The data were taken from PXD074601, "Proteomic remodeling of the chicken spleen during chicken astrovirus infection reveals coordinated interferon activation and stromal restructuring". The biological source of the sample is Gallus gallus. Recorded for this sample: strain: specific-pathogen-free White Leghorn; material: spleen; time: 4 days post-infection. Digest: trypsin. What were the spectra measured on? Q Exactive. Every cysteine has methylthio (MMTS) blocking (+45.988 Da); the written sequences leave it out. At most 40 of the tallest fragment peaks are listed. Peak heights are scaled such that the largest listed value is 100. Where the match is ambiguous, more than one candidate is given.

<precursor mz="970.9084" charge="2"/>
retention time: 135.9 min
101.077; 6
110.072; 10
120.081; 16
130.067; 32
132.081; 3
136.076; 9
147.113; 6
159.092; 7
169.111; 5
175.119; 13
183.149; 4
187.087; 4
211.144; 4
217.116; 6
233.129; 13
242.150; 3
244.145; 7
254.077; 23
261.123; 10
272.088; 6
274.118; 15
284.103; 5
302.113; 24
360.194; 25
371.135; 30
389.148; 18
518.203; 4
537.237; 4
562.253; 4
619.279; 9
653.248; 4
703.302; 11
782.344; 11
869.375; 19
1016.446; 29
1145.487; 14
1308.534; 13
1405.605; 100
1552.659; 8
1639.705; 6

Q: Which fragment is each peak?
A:
* 120.08 = F immonium
* 136.08 = Y immonium
* 159.09 = W immonium
* 175.12 = y1
* 233.13 = int PY-28
* 261.12 = int PY
* 274.12 = a2
* 284.10 = b2-18
* 302.11 = b2
* 360.19 = y4
* 371.14 = b3-18
* 389.15 = b3
* 518.20 = b4-18
* 537.24 = int FPYE
* 562.25 = y6
* 619.28 = y7
* 703.30 = y13^2
* 782.34 = y8
* 869.38 = y9
* 1016.45 = y10
* 1145.49 = y11
* 1308.53 = y12
* 1405.61 = y13
* 1552.66 = y14
* 1639.71 = y15

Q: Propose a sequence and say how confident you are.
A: DWSFPYEFSYGSDGGAR
Confidence: secure, 99%

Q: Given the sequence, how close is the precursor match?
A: Against the calculated m/z of 970.9079, the error is +0.5 ppm.

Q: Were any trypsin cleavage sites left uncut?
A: No missed sites.

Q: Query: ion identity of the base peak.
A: That's y13 at m/z 1405.605, in other words the last 13 residues (PYEFSYGSDGGAR), charge 1+.